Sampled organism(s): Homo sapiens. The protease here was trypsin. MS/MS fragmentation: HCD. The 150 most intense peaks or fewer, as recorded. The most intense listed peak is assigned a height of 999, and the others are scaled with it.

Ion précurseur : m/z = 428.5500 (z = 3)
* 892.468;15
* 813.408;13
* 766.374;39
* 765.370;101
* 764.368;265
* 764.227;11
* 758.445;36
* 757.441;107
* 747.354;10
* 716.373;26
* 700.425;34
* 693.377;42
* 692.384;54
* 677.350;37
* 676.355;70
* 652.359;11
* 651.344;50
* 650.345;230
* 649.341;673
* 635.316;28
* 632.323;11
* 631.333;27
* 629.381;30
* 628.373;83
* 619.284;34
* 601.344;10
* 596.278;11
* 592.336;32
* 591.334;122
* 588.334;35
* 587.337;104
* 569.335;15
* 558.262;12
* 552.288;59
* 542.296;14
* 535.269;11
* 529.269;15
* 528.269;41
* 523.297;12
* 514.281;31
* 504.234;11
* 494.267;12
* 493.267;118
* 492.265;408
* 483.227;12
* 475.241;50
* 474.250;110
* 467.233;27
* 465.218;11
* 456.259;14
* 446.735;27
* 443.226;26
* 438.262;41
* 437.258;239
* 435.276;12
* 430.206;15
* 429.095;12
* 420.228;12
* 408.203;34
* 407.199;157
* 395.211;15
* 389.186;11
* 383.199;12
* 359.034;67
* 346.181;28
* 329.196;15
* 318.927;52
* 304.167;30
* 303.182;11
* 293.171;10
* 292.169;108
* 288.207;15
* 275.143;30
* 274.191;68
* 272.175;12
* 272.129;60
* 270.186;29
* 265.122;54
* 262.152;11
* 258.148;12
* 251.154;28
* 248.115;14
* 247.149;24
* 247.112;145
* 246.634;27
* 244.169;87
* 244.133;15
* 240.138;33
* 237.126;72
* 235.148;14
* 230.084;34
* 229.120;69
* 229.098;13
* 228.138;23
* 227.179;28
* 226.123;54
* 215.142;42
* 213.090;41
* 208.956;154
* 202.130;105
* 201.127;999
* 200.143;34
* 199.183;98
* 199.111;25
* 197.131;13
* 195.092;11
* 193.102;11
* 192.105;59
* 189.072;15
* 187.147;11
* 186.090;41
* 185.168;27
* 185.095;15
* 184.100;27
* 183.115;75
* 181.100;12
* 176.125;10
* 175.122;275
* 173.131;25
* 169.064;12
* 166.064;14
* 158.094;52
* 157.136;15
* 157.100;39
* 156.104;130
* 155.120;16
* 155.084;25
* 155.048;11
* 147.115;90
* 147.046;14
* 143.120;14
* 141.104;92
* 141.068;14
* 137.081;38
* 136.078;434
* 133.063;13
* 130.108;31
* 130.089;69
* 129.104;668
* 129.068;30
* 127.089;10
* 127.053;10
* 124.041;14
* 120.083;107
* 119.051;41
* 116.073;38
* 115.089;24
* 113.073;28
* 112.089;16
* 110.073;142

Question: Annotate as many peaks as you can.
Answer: 175.122 y(1) +R, 274.191 y(2) +V, 437.258 y(3) +Y, 552.288 y(4) +D, 649.341 y(5) +P, 764.368 y(6) +D, 892.468 y(7) +K, 446.735 y(7) 2+, 528.269 y(8) 2+ +Y, 229.120 b(2) +DI, 635.316 b(5) +YKD, 158.094 y(1)-NH3, 420.228 y(3)-NH3, 631.333 y(5)-H2O, 201.127 a(2), 407.199 internal YKD, 112.089 immonium R-NH3, 136.078 immonium Y, 137.081 immonium Y isotope, 176.125 y(1) isotope, 202.130 a(2) isotope, 408.203 internal YKD isotope, 438.262 y(3) isotope, 650.345 y(5) isotope, 651.344 y(5) 2nd isotope, 765.370 y(6) isotope, 766.374 y(6) 2nd isotope

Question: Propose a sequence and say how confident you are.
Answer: DIYKDPDYVR
Confidence: 0.99

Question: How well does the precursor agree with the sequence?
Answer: Taking 428.5471 as the calculated m/z, the error equals +6.8 ppm.

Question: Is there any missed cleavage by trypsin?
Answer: The count is 1, after K4.

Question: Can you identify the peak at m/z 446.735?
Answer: mz=446.735; ion=y(7) 2+; description=the last 7 residues (KDPDYVR), charge 2+

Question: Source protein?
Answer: Vascular endothelial growth factor receptor 3 (FLT4, P35916), residues 1061 to 1070; it is shared, with other genes numbering 1.